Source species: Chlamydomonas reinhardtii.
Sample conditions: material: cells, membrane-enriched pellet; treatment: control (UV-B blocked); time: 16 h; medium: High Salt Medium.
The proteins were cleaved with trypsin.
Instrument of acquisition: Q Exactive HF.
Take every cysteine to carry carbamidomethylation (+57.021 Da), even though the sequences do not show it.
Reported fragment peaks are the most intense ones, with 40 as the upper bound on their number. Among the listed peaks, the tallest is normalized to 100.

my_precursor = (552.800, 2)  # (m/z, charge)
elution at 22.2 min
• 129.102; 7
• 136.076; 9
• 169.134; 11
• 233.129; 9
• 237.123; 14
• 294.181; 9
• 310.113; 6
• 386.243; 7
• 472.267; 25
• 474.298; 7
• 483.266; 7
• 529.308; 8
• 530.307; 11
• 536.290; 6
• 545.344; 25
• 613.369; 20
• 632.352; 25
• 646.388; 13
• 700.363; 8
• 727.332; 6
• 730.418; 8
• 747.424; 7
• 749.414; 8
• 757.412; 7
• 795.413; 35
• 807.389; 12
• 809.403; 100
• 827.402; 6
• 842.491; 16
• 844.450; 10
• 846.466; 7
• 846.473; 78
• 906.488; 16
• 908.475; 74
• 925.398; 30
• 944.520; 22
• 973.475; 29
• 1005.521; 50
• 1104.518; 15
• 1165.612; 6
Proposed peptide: VPVGTEVEFK (prob. 0.90)
Mods: none; Intensity explained: 33%; Backbone bonds with an ion: 4 of 9; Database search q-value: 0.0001; Organism: Chlamydomonas reinhardtii; Order not fixed by the main ion series: G4-E8, F9-K10
Fragment annotation: y1-H2O 129.10 | a2 169.13 | y2 294.18 | y7 809.40 | y8 908.48 | y9 1005.52